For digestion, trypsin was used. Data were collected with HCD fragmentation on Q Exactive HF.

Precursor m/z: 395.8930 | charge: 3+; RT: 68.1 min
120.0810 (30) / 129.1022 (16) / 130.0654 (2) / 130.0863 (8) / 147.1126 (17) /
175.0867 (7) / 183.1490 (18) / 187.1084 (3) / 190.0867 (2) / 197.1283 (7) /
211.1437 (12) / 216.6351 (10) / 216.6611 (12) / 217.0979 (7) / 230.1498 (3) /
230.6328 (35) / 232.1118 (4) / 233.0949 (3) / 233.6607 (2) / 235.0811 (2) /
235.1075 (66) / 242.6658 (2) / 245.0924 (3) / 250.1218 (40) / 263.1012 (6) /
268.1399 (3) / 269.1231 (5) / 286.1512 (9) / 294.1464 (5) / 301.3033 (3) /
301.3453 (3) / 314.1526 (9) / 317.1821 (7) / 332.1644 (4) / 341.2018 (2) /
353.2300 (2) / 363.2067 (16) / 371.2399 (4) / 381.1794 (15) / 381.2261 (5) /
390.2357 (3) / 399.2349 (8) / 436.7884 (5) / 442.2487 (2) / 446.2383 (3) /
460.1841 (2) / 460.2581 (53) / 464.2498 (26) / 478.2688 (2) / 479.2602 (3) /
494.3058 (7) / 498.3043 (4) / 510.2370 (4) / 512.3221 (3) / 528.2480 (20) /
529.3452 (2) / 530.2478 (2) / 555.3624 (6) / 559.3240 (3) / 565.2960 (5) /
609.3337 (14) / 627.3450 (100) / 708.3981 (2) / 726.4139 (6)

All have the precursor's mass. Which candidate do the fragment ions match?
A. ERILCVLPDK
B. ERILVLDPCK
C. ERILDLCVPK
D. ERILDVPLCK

D fits best. Matches among the b and y ions: 4 for A, 5 for B, 7 for C and 11 for D.

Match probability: 0.99
Fragment annotation: 129.1022 y1-H2O, 130.0863 y1-NH3, 147.1126 y1, 183.1490 int. PL-CO, 197.1283 int. VP, 211.1437 int. PL, 230.6328 y4++, 232.1118 y2-H2O, 233.0949 y2-NH3, 250.1218 y2, 268.1399 b2-H2O, 269.1231 b2-NH3, 286.1512 b2, 314.1526 int. PLC, 363.2067 y3, 371.2399 a3, 381.2261 b3-H2O, 399.2349 b3, 442.2487 y8-NH3++, 460.2581 y4, 494.3058 b4-H2O, 498.3043 int. RILD, 512.3221 b4, 559.3240 y5, 609.3337 b5-H2O, 627.3450 b5, 708.3981 b6-H2O, 726.4139 b6